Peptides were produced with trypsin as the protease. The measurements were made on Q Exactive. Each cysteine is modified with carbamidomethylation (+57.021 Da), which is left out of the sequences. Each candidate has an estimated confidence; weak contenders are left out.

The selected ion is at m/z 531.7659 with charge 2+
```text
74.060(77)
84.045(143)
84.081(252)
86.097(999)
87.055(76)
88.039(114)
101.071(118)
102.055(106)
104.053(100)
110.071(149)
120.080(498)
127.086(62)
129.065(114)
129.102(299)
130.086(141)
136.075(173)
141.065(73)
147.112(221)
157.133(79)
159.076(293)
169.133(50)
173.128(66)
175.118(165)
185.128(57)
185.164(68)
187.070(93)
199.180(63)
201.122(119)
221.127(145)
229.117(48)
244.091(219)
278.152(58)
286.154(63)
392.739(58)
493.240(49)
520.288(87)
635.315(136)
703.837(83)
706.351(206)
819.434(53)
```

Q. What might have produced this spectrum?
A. {"AGDLADMITR": 0.99}

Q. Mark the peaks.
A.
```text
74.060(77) [imm. T]
84.045(143) [unassigned]
84.081(252) [unassigned]
86.097(999) [imm. L/I]
87.055(76) [unassigned]
88.039(114) [imm. D]
101.071(118) [a_2]
102.055(106) [unassigned]
104.053(100) [imm. M]
110.071(149) [unassigned]
120.080(498) [unassigned]
127.086(62) [unassigned]
129.065(114) [b_2]
129.102(299) [unassigned]
130.086(141) [unassigned]
136.075(173) [unassigned]
141.065(73) [unassigned]
147.112(221) [unassigned]
157.133(79) [unassigned]
159.076(293) [unassigned]
169.133(50) [unassigned]
173.128(66) [unassigned]
175.118(165) [y_1]
185.128(57) [unassigned]
185.164(68) [unassigned]
187.070(93) [unassigned]
199.180(63) [unassigned]
201.122(119) [unassigned]
221.127(145) [unassigned]
229.117(48) [unassigned]
244.091(219) [b_3]
278.152(58) [unassigned]
286.154(63) [unassigned]
392.739(58) [unassigned]
493.240(49) [unassigned]
520.288(87) [y_4]
635.315(136) [y_5]
703.837(83) [unassigned]
706.351(206) [y_6]
819.434(53) [y_7]
```

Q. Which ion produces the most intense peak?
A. The signal at m/z 86.097 is annotated imm. L/I: the immonium ion of leucine or isoleucine.

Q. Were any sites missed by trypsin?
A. No site was missed.

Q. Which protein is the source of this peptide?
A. DNA ligase (LIG3, A0A671V693), residues 626 to 635.